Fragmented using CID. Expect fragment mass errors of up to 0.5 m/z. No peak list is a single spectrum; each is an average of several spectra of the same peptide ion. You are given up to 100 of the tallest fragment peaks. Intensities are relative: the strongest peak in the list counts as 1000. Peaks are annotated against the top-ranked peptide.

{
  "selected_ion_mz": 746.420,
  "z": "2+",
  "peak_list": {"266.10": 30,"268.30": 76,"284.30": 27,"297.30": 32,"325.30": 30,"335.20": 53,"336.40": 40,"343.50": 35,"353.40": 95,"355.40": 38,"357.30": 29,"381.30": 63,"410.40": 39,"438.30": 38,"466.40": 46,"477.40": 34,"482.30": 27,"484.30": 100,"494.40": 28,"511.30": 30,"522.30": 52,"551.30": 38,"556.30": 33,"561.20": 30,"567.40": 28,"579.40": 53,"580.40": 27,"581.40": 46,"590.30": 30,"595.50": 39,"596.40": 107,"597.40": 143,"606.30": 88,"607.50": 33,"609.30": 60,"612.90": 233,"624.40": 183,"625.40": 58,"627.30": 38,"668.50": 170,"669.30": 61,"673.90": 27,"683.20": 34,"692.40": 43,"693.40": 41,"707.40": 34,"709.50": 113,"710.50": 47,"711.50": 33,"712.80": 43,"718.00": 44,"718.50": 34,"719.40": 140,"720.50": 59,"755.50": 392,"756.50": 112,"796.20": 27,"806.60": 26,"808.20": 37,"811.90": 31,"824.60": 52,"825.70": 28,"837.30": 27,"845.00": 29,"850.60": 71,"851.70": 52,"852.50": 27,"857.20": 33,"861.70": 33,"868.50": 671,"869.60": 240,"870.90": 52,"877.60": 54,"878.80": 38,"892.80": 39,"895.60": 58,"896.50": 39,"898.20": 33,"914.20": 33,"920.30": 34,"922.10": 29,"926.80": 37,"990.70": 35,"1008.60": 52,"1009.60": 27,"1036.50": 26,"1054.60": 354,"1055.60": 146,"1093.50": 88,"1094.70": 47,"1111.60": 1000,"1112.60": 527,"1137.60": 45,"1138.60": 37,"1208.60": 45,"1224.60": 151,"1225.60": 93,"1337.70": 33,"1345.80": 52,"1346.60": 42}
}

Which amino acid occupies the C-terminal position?
Residue: lysine (K).

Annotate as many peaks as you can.
268.30 → b3
284.30 → y2
353.40 → a4
355.40 → y3
381.30 → b4
410.40 → a5
438.30 → b5
484.30 → y4
579.40 → y5-H2O
596.40 → a6
597.40 → y5
606.30 → b6-H2O
612.90 → y11^2+
624.40 → b6
625.40 → b6 13C
668.50 → y6
719.40 → b7-H2O
720.50 → b7-H2O 13C
755.50 → y7
756.50 → y7 13C
806.60 → b8-H2O
824.60 → b8
825.70 → b8 13C
850.60 → y8-H2O
868.50 → y8
869.60 → y8 13C
877.60 → b9-H2O
895.60 → b9
896.50 → b9 13C
990.70 → b10-H2O
1008.60 → b10
1009.60 → b10 13C
1054.60 → y9
1055.60 → y9 13C
1111.60 → y10
1112.60 → y10 13C
1137.60 → b11
1138.60 → b11 13C
1224.60 → y11
1225.60 → y11 13C
1345.80 → b13

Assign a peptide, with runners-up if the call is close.
GPLIGWISAIEAHK
P(correct): 99%

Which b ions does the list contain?
b3, b4, b5, b6, b8, b9, b10, b11 and b13.